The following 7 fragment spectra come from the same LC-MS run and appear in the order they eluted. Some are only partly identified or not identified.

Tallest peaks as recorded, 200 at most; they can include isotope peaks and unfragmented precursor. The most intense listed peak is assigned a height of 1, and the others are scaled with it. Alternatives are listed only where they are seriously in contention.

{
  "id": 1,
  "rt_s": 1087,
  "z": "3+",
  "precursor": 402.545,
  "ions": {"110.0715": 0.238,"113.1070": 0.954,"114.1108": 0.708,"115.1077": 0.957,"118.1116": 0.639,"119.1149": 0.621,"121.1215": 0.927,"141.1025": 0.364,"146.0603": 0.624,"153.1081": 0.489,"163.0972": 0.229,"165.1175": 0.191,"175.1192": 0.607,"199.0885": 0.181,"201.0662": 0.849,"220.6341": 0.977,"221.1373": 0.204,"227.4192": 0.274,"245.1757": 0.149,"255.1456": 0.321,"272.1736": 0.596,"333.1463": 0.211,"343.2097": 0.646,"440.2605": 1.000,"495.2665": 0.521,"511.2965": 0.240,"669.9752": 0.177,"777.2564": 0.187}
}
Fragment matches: y1 = 175.1192; y2 = 272.1736; y3 = 343.2097; y4 = 440.2605; y4++ = 220.6341; y5 = 511.2965; y2-NH3 = 255.1456; tag reporter = 113.1070; tag reporter = 114.1108; tag reporter = 115.1077; tag reporter = 118.1116; tag reporter = 119.1149; tag reporter = 121.1215; y4++ isotope = 221.1373
Candidates: {"[+304.2054]-EC[+57.0215]TAPAPR": 0.90}
Theoretical neutral mass: 1204.6177 Da
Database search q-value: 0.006
Measured neutral mass: 1204.613 Da

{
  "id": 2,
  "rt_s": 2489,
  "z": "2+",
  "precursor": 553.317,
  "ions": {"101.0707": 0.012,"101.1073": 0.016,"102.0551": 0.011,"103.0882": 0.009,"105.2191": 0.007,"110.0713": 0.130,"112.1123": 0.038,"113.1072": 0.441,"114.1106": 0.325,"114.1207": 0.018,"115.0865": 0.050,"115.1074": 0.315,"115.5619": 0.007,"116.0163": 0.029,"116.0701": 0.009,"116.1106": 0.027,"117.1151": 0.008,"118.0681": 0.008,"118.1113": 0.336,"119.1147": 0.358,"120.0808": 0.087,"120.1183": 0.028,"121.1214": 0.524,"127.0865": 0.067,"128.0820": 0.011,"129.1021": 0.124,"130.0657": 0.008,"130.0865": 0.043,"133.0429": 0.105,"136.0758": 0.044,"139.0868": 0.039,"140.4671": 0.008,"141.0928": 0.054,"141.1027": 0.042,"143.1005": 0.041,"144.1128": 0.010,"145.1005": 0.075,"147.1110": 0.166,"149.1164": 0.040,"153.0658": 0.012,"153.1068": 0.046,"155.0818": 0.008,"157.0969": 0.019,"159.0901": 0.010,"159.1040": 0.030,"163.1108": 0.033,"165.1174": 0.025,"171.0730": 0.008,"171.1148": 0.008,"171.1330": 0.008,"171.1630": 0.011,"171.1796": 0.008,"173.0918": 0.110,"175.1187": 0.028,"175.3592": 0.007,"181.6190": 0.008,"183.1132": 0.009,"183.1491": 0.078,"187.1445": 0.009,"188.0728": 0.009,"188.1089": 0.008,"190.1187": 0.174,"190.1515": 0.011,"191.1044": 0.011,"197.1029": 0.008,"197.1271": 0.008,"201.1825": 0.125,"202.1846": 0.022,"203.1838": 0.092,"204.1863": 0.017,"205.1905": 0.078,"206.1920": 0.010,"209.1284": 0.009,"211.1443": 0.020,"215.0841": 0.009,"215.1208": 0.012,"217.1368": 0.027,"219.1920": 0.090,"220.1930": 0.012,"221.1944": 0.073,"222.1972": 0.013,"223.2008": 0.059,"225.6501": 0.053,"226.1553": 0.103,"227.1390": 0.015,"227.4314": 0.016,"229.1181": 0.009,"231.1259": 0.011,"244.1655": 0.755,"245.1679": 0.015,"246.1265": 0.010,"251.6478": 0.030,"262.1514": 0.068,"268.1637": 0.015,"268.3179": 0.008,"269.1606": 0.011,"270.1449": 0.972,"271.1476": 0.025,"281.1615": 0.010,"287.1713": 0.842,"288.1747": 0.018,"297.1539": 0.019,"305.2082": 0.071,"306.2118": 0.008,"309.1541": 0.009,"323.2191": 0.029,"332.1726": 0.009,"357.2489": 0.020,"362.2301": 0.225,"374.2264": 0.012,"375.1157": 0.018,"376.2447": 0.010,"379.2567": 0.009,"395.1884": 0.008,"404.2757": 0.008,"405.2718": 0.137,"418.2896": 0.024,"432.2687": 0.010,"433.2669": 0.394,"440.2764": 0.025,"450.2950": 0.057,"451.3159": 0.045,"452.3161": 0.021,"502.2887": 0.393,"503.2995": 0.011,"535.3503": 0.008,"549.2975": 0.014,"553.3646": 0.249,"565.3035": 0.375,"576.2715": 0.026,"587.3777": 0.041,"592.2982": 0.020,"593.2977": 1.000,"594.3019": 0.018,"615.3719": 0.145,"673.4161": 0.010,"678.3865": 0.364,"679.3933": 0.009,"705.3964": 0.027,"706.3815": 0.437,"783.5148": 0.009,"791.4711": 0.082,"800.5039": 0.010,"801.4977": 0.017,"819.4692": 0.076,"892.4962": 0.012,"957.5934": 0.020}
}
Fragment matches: none made
Candidates: unassigned
Measured neutral mass: 1104.619 Da

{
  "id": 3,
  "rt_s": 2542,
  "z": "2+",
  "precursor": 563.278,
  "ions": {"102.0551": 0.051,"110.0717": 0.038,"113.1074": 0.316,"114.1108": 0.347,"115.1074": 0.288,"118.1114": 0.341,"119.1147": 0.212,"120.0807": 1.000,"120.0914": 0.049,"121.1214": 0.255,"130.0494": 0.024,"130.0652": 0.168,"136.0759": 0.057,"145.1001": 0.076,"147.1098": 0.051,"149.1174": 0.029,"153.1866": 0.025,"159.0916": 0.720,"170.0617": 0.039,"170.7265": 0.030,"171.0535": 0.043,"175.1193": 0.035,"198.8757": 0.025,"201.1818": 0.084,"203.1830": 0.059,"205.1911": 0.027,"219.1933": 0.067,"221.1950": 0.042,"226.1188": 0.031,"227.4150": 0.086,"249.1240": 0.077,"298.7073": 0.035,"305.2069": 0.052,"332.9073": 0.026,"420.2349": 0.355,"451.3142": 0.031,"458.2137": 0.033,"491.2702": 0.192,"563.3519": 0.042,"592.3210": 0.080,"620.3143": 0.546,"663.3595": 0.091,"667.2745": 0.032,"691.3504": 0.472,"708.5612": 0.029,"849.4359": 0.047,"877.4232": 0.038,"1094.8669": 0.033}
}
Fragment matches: none made
Candidates: no reliable match
Measured neutral mass: 1124.541 Da

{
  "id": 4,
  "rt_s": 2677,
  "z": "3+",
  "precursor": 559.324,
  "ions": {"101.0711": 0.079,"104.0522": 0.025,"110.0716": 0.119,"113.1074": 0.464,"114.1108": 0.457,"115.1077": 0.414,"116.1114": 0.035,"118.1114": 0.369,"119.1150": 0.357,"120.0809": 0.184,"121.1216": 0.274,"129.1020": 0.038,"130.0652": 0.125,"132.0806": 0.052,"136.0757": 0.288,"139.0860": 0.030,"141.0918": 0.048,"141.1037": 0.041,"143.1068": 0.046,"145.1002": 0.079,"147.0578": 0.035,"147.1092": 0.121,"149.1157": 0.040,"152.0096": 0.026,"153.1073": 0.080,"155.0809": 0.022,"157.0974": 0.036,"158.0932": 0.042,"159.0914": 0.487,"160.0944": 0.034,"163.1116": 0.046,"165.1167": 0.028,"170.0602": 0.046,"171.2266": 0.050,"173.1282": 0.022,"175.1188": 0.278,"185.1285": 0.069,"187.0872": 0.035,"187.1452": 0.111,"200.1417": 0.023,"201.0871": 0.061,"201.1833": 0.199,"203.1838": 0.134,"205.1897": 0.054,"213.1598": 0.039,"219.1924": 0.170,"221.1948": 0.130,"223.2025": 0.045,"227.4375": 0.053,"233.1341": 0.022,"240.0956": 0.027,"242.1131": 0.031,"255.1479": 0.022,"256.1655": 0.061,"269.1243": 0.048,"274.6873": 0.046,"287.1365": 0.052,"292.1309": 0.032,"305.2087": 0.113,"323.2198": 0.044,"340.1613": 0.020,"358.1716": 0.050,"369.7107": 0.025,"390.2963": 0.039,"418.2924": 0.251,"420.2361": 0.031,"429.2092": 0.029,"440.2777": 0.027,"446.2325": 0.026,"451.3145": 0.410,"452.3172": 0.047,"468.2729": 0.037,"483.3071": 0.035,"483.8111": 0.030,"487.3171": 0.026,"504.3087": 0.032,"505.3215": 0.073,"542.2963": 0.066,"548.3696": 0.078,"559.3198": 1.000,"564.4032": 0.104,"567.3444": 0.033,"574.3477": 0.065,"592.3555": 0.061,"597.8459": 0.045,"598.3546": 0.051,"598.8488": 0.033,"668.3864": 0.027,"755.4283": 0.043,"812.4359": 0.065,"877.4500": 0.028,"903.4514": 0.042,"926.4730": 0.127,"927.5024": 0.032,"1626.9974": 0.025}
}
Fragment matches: y1 = 451.3145; y2 = 564.4032; b1 = 418.2924; b2 = 505.3215; b3 = 592.3555; b4 = 755.4283; b5 = 812.4359; b6 = 926.4730; b2-H2O = 487.3171; b3-H2O = 574.3477; a1 = 390.2963; precursor+++ = 559.3198; immonium Y = 136.0757; immonium W = 159.0914; whole tag = 305.2087; tag reporter = 113.1074; tag reporter = 114.1108; tag reporter = 115.1077; tag reporter = 116.1114; tag reporter = 118.1114; tag reporter = 119.1150; tag reporter = 121.1216; immonium W isotope = 160.0944; y1 isotope = 452.3172
Candidates: {"[+304.2054]-ISSYGNWIK[+304.2054]": 0.98}
Theoretical neutral mass: 1674.9555 Da
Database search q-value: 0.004
Measured neutral mass: 1674.950 Da

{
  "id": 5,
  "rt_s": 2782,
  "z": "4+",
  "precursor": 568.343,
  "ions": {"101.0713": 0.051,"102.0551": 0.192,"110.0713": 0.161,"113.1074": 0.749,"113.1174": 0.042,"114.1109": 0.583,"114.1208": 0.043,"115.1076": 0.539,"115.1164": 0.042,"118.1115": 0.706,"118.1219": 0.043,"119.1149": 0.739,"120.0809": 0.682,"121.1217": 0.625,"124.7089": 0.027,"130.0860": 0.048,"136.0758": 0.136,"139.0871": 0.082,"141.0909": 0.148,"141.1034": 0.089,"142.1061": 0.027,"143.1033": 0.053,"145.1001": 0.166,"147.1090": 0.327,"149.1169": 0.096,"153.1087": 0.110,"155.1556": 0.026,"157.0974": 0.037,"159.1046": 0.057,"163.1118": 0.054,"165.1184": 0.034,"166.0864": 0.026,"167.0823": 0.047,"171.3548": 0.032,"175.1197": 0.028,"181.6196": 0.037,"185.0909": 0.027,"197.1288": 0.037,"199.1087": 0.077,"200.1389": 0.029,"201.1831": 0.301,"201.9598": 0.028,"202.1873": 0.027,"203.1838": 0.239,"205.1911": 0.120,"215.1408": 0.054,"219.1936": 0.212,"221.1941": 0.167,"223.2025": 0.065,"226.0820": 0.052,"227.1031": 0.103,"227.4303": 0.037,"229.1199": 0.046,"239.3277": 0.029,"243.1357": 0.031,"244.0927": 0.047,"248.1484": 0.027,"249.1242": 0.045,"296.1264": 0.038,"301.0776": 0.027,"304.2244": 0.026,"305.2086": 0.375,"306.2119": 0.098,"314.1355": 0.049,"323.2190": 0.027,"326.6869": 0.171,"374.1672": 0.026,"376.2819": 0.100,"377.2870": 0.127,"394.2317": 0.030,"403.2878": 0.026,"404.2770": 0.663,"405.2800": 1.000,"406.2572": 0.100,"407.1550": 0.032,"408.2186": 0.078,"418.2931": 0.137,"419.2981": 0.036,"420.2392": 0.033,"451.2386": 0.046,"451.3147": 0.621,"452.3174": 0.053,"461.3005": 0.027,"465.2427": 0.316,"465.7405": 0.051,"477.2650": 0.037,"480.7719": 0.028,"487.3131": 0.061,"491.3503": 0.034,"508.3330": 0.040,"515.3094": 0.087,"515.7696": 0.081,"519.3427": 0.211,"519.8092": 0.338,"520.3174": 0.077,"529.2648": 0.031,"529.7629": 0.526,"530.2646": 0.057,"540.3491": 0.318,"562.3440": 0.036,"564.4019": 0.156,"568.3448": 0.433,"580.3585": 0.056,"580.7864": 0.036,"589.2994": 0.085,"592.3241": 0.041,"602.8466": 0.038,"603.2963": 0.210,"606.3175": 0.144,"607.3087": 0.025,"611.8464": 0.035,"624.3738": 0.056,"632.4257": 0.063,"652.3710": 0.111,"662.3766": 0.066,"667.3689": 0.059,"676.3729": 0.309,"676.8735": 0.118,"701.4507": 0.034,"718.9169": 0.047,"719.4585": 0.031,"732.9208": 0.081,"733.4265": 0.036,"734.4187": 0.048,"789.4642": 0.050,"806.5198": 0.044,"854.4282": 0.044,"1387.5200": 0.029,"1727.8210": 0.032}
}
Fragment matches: y1 = 451.3147; y2 = 564.4019; y4 = 806.5198; b2 = 606.3175; b3++ = 519.8092; b5++ = 611.8464; b6++ = 676.3729; b7++ = 732.9208; b8++ = 789.4642; b5-H2O++ = 602.8466; b6-H2O++ = 667.3689; immonium E = 102.0551; whole tag = 305.2086; tag reporter = 113.1074; tag reporter = 113.1174; tag reporter = 114.1109; tag reporter = 114.1208; tag reporter = 115.1076; tag reporter = 115.1164; tag reporter = 118.1115; tag reporter = 118.1219; tag reporter = 119.1149; tag reporter = 121.1217; whole tag isotope = 306.2119; y1 isotope = 452.3174; b6++ isotope = 676.8735; b7++ isotope = 733.4265
Candidates: {"[+304.2054]-WDK[+304.2054]PSEILEIK[+304.2054]": 0.90}
Theoretical neutral mass: 2269.3450 Da
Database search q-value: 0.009
Measured neutral mass: 2269.343 Da

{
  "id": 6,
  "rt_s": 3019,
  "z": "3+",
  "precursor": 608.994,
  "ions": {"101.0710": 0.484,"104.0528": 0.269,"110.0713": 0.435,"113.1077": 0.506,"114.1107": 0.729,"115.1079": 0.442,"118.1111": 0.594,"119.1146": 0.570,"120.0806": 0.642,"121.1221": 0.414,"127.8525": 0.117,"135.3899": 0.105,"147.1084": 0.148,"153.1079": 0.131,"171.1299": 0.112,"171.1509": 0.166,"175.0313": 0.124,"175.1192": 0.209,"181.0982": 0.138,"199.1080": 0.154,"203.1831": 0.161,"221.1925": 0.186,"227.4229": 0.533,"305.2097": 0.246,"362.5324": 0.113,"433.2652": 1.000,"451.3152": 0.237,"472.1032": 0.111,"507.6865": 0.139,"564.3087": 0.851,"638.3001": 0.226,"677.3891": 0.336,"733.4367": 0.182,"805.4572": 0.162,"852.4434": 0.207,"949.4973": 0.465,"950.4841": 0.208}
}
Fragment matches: y1 = 175.1192; y5 = 638.3001; y7 = 852.4434; y8 = 949.4973; b1 = 433.2652; b2 = 564.3087; b3 = 677.3891; b4 = 805.4572; int PT-H2O = 181.0982; int PT = 199.1080; immonium Q = 101.0710; immonium M = 104.0528; whole tag = 305.2097; tag reporter = 113.1077; tag reporter = 114.1107; tag reporter = 115.1079; tag reporter = 118.1111; tag reporter = 119.1146; tag reporter = 121.1221
Candidates: {"[+304.2054]-QMLQAPTLMQGFR": 0.95}
Theoretical neutral mass: 1823.9693 Da
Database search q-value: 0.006
Measured neutral mass: 1823.960 Da

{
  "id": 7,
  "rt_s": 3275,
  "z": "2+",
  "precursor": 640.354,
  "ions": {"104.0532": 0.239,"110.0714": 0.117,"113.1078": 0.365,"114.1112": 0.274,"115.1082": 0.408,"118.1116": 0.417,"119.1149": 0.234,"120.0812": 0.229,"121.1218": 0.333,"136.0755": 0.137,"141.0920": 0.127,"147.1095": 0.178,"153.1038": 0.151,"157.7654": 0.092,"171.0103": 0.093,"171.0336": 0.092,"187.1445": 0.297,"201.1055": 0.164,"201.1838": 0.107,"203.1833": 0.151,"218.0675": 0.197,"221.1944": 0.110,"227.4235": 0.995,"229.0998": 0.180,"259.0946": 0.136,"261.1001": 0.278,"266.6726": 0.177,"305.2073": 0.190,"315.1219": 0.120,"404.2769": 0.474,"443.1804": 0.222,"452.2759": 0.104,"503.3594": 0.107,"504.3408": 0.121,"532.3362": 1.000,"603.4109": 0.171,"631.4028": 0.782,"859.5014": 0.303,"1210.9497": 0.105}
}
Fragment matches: none made
Candidates: unknown
Measured neutral mass: 1278.693 Da

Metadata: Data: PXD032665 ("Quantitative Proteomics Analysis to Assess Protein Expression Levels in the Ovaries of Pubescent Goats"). organism=Capra hircus. Experimental condition: strain: Anhui white goat; material: ovary; itraq mix: prepubertal and pubertal ovaries. Proteolytic enzyme: trypsin. MS/MS acquired on Q Exactive HF.